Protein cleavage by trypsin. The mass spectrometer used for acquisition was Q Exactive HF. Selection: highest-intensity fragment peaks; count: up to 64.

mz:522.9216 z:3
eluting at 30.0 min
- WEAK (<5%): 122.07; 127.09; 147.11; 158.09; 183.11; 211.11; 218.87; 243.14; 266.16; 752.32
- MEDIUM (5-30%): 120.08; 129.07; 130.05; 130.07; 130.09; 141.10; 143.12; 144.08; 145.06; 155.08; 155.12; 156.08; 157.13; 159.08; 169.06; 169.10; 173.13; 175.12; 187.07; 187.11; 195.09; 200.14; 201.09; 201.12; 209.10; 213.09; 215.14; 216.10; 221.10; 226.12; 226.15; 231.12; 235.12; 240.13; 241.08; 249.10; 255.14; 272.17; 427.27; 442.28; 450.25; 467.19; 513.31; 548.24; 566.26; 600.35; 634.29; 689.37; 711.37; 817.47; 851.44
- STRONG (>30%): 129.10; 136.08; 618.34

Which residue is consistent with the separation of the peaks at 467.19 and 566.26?
The peaks are 99.07 apart, matching valine (V) with residue mass 99.07.

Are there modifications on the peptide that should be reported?
Negative.

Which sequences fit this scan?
{"HAEEVEGSQSAGLPR": "99%"}

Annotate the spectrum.
158.09 = y1-NH3, 175.12 = y1, 209.10 = b2, 216.10 = internal-SAG, 255.14 = y2-NH3, 272.17 = y2, 442.28 = y4, 467.19 = b4, 513.31 = y5, 548.24 = b5-H2O, 566.26 = b5, 600.35 = y6, 711.37 = y7-NH3, 752.32 = b7

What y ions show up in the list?
y1, y2, y4, y5 and y6.

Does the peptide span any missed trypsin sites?
There are none.